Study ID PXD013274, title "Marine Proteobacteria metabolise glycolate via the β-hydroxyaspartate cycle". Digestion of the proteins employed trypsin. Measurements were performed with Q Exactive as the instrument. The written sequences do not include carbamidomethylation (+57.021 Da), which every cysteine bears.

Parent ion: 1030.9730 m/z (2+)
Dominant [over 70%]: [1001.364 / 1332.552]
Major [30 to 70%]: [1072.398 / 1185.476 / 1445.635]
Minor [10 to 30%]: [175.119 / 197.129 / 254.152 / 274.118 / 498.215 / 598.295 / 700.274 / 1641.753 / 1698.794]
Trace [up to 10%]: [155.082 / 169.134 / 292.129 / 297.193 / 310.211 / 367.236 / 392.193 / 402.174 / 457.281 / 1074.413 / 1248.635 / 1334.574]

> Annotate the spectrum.
y_1 +R	175.119
y_3 +YC	498.215
y_5 +SD	700.274
y_8 +GED	1001.364
y_9 +A	1072.398
y_10 +L	1185.476
y_11 +F	1332.552
y_12 +L	1445.635
y_14 +PV	1641.753
y_15 +G	1698.794
b_3 +GSF	292.129
b_3-H2O	274.118
b_5-H2O	402.174
b_7-H2O	598.295
GP internal	155.082
PV-CO internal	169.134
PV internal	197.129
GPV internal	254.152
PVL internal	310.211
GPVL internal	367.236
PVLF internal	457.281

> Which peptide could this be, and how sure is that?
GSFAGPVLFLAGEDSDYCR
Reliability: confident
Runners-up: n/a

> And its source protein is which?
Alpha/beta hydrolase fold protein (Pden_0918, A1B0I5), residues 194 to 212.

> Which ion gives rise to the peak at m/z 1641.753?
The m/z 1641.753 peak is y_14, meaning the last 14 residues (PVLFLAGEDSDYCR), charge 1+.